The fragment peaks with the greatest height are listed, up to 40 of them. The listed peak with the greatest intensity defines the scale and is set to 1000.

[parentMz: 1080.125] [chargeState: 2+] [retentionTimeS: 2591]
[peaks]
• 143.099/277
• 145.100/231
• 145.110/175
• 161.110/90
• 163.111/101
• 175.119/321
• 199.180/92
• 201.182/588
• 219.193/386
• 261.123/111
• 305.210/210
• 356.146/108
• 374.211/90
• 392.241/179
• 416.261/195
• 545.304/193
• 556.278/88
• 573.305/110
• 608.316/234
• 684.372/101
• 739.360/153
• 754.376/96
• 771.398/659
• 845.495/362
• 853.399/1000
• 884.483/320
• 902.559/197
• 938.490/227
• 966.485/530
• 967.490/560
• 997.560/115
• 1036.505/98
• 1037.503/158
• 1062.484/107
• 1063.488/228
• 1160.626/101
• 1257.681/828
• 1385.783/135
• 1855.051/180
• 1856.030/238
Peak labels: 175.119 is y1; 416.261 is y3; 545.304 is y4; 771.398 is y6; 884.483 is y7; 997.560 is y8; 1160.626 is y9; 1257.681 is y10; 845.495 is y11^2+; 902.559 is b6; 754.376 is y6-NH3; 199.180 is a2; 356.146 is internal PEE; 305.210 is tag ion
Peptide: ILAGDK[+304.2054]PYILPEELQR
Match confidence: very high, 99%
Runners-up: none found
Monoisotopic mass: 2158.2305 Da
Matched intensity: 37%
Cleavages seen: 9 of 15
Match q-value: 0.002
From protein: Alpha-actinin, sarcomeric (C7M84_009022, A0A3R7SS49)
Residues: 150-165
Organism: Penaeus vannamei
Order taken from the database: I1-D5, P11-E12, L14-Q15

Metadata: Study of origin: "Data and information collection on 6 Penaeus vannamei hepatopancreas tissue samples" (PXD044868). Source species: Penaeus vannamei. Sample details: material: hepatopancreas; treatment: white spot syndrome virus infection; time: 12 h post infection. The digest was prepared with trypsin. Tandem mass spectra were obtained on Q Exactive HF.